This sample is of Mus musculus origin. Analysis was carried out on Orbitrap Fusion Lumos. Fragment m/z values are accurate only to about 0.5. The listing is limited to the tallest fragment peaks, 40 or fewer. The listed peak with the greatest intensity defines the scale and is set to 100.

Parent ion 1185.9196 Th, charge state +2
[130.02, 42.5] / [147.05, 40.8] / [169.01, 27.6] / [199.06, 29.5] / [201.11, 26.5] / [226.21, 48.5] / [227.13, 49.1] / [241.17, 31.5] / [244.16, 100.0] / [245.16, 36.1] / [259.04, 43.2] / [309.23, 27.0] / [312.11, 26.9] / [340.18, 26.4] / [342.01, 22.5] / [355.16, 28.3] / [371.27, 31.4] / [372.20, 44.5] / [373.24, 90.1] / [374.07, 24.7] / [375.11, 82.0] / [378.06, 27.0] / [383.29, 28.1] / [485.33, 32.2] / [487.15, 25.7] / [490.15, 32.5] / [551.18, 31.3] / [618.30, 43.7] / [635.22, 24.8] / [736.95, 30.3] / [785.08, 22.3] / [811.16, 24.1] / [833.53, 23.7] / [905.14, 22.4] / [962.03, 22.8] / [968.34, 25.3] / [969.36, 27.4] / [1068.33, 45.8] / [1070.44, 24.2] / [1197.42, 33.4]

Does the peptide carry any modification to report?
Yes. To report: phosphorylation on S1, phosphorylation on S4 and phosphorylation on S7.

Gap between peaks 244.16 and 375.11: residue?
Gap: 130.95 | Match: methionine (M) | Residue mass: 131.04

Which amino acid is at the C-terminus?
It is lysine (K).

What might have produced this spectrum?
S[Phospho]VAS[Phospho]NQS[Phospho]EMEYSSLQDMPK (confidence 0.85)

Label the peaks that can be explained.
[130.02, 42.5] y1-NH3 / [147.05, 40.8] y1 / [169.01, 27.6] b2-H3PO4 / [199.06, 29.5] none / [201.11, 26.5] none / [226.21, 48.5] none / [227.13, 49.1] none / [241.17, 31.5] none / [244.16, 100.0] y2 / [245.16, 36.1] none / [259.04, 43.2] none / [309.23, 27.0] none / [312.11, 26.9] none / [340.18, 26.4] none / [342.01, 22.5] none / [355.16, 28.3] none / [371.27, 31.4] none / [372.20, 44.5] none / [373.24, 90.1] none / [374.07, 24.7] none / [375.11, 82.0] y3 / [378.06, 27.0] none / [383.29, 28.1] none / [485.33, 32.2] none / [487.15, 25.7] b4-H2O / [490.15, 32.5] y4 / [551.18, 31.3] none / [618.30, 43.7] y5 / [635.22, 24.8] none / [736.95, 30.3] none / [785.08, 22.3] none / [811.16, 24.1] none / [833.53, 23.7] none / [905.14, 22.4] none / [962.03, 22.8] none / [968.34, 25.3] y16-H3PO4++ / [969.36, 27.4] none / [1068.33, 45.8] y9 / [1070.44, 24.2] none / [1197.42, 33.4] y10

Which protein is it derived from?
Cell cycle and apoptosis regulator protein 2 (Ccar2, Q8VDP4), residues 674 to 692.

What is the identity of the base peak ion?
The ion at m/z 244.16 is y2, corresponding to the last 2 residues (PK), charge 1+.